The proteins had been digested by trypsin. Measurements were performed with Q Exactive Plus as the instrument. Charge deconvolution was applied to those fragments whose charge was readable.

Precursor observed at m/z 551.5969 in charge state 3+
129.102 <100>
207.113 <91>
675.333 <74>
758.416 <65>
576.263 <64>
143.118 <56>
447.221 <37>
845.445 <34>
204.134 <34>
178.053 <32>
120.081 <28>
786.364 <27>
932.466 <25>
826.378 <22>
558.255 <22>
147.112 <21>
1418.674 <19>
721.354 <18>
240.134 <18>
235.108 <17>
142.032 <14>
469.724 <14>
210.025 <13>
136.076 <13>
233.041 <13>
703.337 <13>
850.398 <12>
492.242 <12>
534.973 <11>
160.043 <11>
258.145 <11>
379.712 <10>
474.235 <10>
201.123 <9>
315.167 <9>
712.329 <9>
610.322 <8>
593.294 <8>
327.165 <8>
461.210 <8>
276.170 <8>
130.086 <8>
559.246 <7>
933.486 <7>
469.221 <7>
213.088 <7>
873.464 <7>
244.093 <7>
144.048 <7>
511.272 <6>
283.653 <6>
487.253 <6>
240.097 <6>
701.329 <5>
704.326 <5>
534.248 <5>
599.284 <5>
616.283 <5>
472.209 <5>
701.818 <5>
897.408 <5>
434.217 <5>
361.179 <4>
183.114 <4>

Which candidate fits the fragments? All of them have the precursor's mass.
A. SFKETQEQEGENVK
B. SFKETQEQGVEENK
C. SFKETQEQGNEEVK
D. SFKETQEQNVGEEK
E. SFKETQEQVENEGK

SFKETQEQVENEGK, candidate E. Number of matched b and y ions: 9 for A, 9 for B, 9 for C, 9 for D and 12 for E.

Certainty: confident
Annotated peaks:
| m/z | ion |
|---|---|
| 129.102 | y1-18 |
| 207.113 | a2 |
| 675.333 | y6 |
| 576.263 | y5 |
| 447.221 | y4 |
| 204.134 | y2 |
| 120.081 | imm. F |
| 786.364 | y7-17 |
| 558.255 | y5-18 |
| 147.112 | y1 |
| 1418.674 | y12 |
| 721.354 | b6 |
| 240.134 | int KE-18 |
| 235.108 | b2 |
| 703.337 | b6-18 |
| 850.398 | b7 |
| 492.242 | b4 |
| 258.145 | int KE |
| 474.235 | b4-18 |
| 315.167 | y3-18 |
| 593.294 | b5 |
| 276.170 | int FK |
| 130.086 | y1-17 |
| 559.246 | y5-17 |
| 244.093 | int EN |
| 487.253 | int KETQ |
| 701.329 | y12-17^2 |
| 704.326 | b6-17 |
| 361.179 | b6^2 |